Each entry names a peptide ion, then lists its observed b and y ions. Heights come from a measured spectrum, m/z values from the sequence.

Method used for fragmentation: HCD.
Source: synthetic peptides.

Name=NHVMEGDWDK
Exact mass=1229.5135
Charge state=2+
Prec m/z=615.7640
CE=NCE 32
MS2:
147.113[182] <y1>; 252.109[999] <b2>; 262.140[196] <y2>; 351.178[384] <b3>; 448.219[256] <y3>
482.218[57] <b4>; 558.743[161] <y9 2+>; 563.246[34] <y4>; 611.261[45] <b5>; 620.267[166] <y5>
668.282[14] <b6>; 749.310[132] <y6>; 783.309[89] <b7>; 880.351[501] <y7>; 969.388[11] <b8>
979.419[405] <y8>; 1084.415[21] <b9>; 1116.478[4] <y9>

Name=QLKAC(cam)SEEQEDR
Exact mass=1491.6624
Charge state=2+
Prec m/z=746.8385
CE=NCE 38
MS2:
175.119[411] <y1>; 242.150[73] <b2>; 290.146[234] <y2>; 370.245[7] <b3>; 419.188[65] <y3>
441.282[58] <b4>; 526.701[6] <y8 2+>; 547.247[181] <y4>; 626.267[220] <y10 2+>; 676.290[208] <y5>
682.809[25] <y11 2+>; 805.332[136] <y6>; 892.364[440] <y7>; 946.430[7] <b8>; 1052.395[657] <y8>
1123.432[999] <y9>; 1251.527[417] <y10>; 1364.611[8] <y11>

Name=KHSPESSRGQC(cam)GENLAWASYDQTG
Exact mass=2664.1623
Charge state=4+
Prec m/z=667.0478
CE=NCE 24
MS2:
177.087[201] <y2>; 305.146[17] <y3>; 420.173[24] <y4>; 518.895[241] <b14 3+>; 547.771[18] <b10 2+>
556.590[407] <b15 3+>; 580.269[295] <b16 3+>; 583.236[33] <y5>; 627.786[18] <b11 2+>; 642.295[236] <b17 3+>
656.297[22] <b12 2+>; 665.974[240] <b18 3+>; 670.268[53] <y6>; 694.985[52] <b19 3+>; 720.818[72] <b13 2+>
741.305[60] <y7>; 777.839[541] <b14 2+>; 787.682[101] <b21 3+>; 830.368[108] <b22 3+>; 834.381[448] <b15 2+>
869.900[999] <b16 2+>; 927.384[95] <y8>; 962.940[134] <b17 2+>; 998.458[102] <b18 2+>; 1041.974[33] <b19 2+>

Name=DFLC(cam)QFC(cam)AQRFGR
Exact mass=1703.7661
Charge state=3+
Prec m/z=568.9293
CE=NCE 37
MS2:
175.119[773] <y1>; 232.140[66] <y2>; 263.103[365] <b2>; 268.159[67] <y4 2+>; 367.706[74] <y6 2+>
379.209[137] <y3>; 447.722[103] <y7 2+>; 521.256[318] <y8 2+>; 585.285[442] <y9 2+>; 665.301[999] <y10 2+>
721.843[611] <y11 2+>; 894.436[79] <y7>

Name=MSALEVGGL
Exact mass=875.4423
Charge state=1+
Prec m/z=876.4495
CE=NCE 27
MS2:
246.145[157] <y3>; 290.117[228] <b3>; 345.213[126] <y4>; 403.201[347] <b4>; 474.256[240] <y5>
532.244[999] <b5>; 587.340[159] <y6>; 631.312[692] <b6>; 688.333[238] <b7>; 745.355[283] <b8>

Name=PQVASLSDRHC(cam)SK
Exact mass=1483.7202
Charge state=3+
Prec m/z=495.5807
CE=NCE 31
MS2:
147.113[137] <y1>; 226.119[504] <b2>; 234.145[59] <y2>; 266.121[9] <y4 2+>; 325.187[101] <b3>
344.171[64] <y5 2+>; 394.175[75] <y3>; 396.224[16] <b4>; 445.201[35] <y7 2+>; 483.256[29] <b5>
501.743[45] <y8 2+>; 531.234[21] <y4>; 545.259[172] <y9 2+>; 580.777[507] <y10 2+>; 626.299[31] <b11 2+>
630.312[999] <y11 2+>; 669.815[33] <b12 2+>; 687.336[58] <y5>; 694.341[392] <y12 2+>; 802.362[19] <y6>
889.394[58] <y7>; 1002.479[18] <y8>; 1089.511[39] <y9>; 1160.548[42] <y10>

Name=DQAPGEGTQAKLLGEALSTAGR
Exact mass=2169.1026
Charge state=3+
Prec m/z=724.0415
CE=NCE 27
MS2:
175.119[18] <y1>; 244.093[513] <b2>; 303.178[11] <y3>; 315.130[202] <b3>; 404.225[25] <y4>
491.257[70] <y5>; 598.247[10] <b6>; 598.799[8] <b12 2+>; 604.341[61] <y6>; 608.356[19] <y12 2+>
675.378[53] <y7>; 758.428[14] <y15 2+>; 783.892[9] <b16 2+>; 786.939[85] <y16 2+>; 804.421[27] <y8>
851.460[31] <y17 2+>; 861.442[187] <y9>; 879.971[110] <y18 2+>; 883.950[7] <b18 2+>; 928.497[999] <y19 2+>
964.016[265] <y20 2+>; 974.527[66] <y10>; 1087.611[52] <y11>; 1286.743[11] <y13>; 1414.801[11] <y14>

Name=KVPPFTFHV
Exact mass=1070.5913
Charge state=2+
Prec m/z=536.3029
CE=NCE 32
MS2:
118.086[33] <y1>; 228.171[76] <b2>; 255.145[90] <y2>; 374.195[155] <y6 2+>; 402.214[17] <y3>
422.721[999] <y7 2+>; 503.261[39] <y4>; 650.330[56] <y5>; 747.382[273] <y6>; 844.435[651] <y7>
943.504[27] <y8>

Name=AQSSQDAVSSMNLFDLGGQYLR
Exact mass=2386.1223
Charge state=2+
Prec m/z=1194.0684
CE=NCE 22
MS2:
175.119[528] <y1>; 200.103[110] <b2>; 287.135[63] <b3>; 288.203[226] <y2>; 374.167[60] <b4>
451.266[266] <y3>; 502.226[146] <b5>; 579.325[244] <y4>; 617.253[217] <b6>; 636.346[263] <y5>
688.290[274] <b7>; 693.368[999] <y6>; 787.358[839] <b8>; 806.452[387] <y7>; 874.390[223] <b9>
921.479[584] <y8>; 961.422[101] <b10>; 1068.547[369] <y9>; 1092.463[104] <b11>; 1181.631[136] <y10>
1295.674[273] <y11>; 1319.590[123] <b13>; 1426.715[214] <y12>; 1513.747[250] <y13>; 1600.779[537] <y14>
1699.847[101] <y15>

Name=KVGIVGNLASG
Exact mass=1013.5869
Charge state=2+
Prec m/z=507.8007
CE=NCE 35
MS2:
163.071[999] <y2>; 228.171[40] <b2>; 234.108[73] <y3>; 285.192[22] <b3>; 334.708[54] <b7 2+>
347.193[12] <y4>; 391.250[74] <b8 2+>; 398.276[119] <b4>; 426.769[6] <b9 2+>; 470.285[19] <b10 2+>
497.345[144] <b5>; 518.257[6] <y6>; 617.325[10] <y7>; 668.409[689] <b7>; 781.493[460] <b8>
852.530[212] <b9>

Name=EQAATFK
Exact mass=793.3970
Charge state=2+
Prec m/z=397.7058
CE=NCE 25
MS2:
147.113[309] <y1>; 258.108[32] <b2>; 294.181[301] <y2>; 395.229[570] <y3>; 466.266[539] <y4>
537.303[999] <y5>; 665.362[43] <y6>

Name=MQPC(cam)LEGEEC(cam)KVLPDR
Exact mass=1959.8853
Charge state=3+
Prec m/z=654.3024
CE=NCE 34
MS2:
175.119[611] <y1>; 260.106[537] <b2>; 290.146[54] <y2>; 387.199[999] <y3>; 444.242[99] <y7 2+>
500.283[661] <y4>; 508.763[37] <y8 2+>; 599.351[481] <y5>; 601.795[168] <y10 2+>; 666.317[149] <y11 2+>
722.859[242] <y12 2+>; 727.446[162] <y6>; 802.874[282] <y13 2+>; 851.400[574] <y14 2+>; 887.477[227] <y7>
1016.519[189] <y8>; 1145.562[75] <y9>; 1202.583[447] <y10>; 1331.626[307] <y11>; 1444.710[214] <y12>
1604.741[61] <y13>

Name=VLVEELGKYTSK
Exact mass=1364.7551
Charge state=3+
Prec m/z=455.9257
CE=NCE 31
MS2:
147.113[293] <y1>; 213.160[483] <b2>; 234.145[94] <y2>; 335.193[79] <y3>; 398.732[82] <y7 2+>
463.253[206] <y8 2+>; 498.256[119] <y4>; 527.774[348] <y9 2+>; 570.313[52] <b5>; 577.309[999] <y10 2+>
633.851[342] <y11 2+>; 683.372[418] <y6>; 796.456[186] <y7>; 925.499[226] <y8>; 1054.542[187] <y9>

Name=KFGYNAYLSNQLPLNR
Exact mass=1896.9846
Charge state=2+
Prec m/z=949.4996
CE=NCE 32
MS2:
175.119[190] <y1>; 276.171[99] <b2>; 289.162[59] <y2>; 333.192[35] <b3>; 402.246[45] <y3>
496.255[102] <b4>; 499.299[999] <y4>; 610.298[75] <b5>; 612.383[214] <y5>; 681.336[93] <b6>
740.441[118] <y6>; 844.399[110] <b7>; 854.484[218] <y7>; 885.452[87] <y15 2+>; 941.516[718] <y8>
957.483[118] <b8>; 1044.515[26] <b9>; 1054.600[595] <y9>; 1217.664[621] <y10>; 1286.616[65] <b11>
1288.701[420] <y11>; 1399.700[154] <b12>; 1402.744[400] <y12>; 1565.807[86] <y13>; 1622.828[462] <y14>
1769.897[271] <y15>